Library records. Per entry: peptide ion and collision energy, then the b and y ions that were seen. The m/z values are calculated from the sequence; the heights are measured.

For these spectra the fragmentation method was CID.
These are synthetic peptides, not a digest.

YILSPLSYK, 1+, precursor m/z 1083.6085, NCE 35
[
> 310.176   1% (y2)
> 390.239   1% (b3)
> 397.208   13% (y3)
> 477.271   3% (b4)
> 510.292   3% (y4)
> 574.324   6% (b5)
> 607.345   100% (y5)
> 687.408   7% (b6)
> 694.377   42% (y6)
> 774.440   6% (b7)
> 807.461   40% (y7)
> 920.545   4% (y8)
> 937.503   11% (b8)
]

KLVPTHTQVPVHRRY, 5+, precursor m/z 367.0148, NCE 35
[
> 165.433   1% (y3(3+))
> 171.131   1% (b3(2+))
> 182.081   1% (y1)
> 211.119   1% (y4(3+))
> 219.657   1% (b4(2+))
> 226.143   1% (b6(3+))
> 242.186   4% (b2)
> 244.142   1% (y5(3+))
> 247.645   1% (y3(2+))
> 259.825   1% (b7(3+))
> 270.181   1% (b5(2+))
> 276.493   11% (y6(3+))
> 309.515   1% (y7(3+))
> 316.175   2% (y4(2+))
> 338.182   1% (y2)
> 341.255   2% (b3)
> 385.884   1% (y9(3+))
> 389.235   1% (b7(2+))
> 400.908   1% (b11(3+))
> 414.235   100% (y6(2+))
> 431.571   3% (y10(3+))
> 438.307   1% (b4)
> 446.594   2% (b12(3+))
> 453.264   37% (b8(2+))
> 463.770   2% (y7(2+))
> 465.253   3% (y11(3+))
> 494.283   2% (y3)
> 497.604   54% (y12(3+))
> 502.798   5% (b9(2+))
> 527.799   1% (y8(2+))
> 539.355   1% (b5)
> 550.662   1% (b14(3+))
> 551.324   1% (b10(2+))
> 568.322   1% (y14(3+))
> 578.323   1% (y9(2+))
> 600.859   1% (b11(2+))
> 646.852   1% (y10(2+))
> 669.388   1% (b12(2+))
> 676.414   1% (b6)
> 697.376   1% (y11(2+))
> 777.462   1% (b7)
> 905.520   1% (b8)
]

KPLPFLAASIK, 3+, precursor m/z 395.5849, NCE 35
[
> 147.113   1% (y1)
> 170.123   1% (b3(2+))
> 174.118   1% (y3(2+))
> 209.637   1% (y4(2+))
> 218.650   1% (b4(2+))
> 226.155   5% (b2)
> 245.155   23% (y5(2+))
> 260.197   2% (y2)
> 292.184   7% (b5(2+))
> 301.697   29% (y6(2+))
> 339.239   4% (b3)
> 347.229   15% (y3)
> 348.726   63% (b6(2+))
> 375.231   4% (y7(2+))
> 384.244   37% (b7(2+))
> 418.266   44% (y4)
> 419.763   19% (b8(2+))
> 423.758   2% (y8(2+))
> 436.292   12% (b4)
> 463.279   3% (b9(2+))
> 480.300   12% (y9(2+))
> 489.303   100% (y5)
> 519.821   1% (b10(2+))
> 528.826   2% (y10(2+))
> 583.360   57% (b5)
> 602.387   18% (y6)
> 696.444   21% (b6)
> 749.456   1% (y7)
> 767.481   2% (b7)
> 838.519   1% (b8)
> 846.508   1% (y8)
> 925.551   1% (b9)
]

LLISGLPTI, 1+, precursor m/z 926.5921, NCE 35
[
> 330.202   14% (y3)
> 340.259   1% (b3)
> 427.292   1% (b4)
> 443.286   2% (y4)
> 484.313   53% (b5)
> 500.308   2% (y5)
> 587.340   7% (y6)
> 597.397   100% (b6)
> 694.450   3% (b7)
> 700.424   6% (y7)
> 795.497   14% (b8)
> 813.508   2% (y8)
]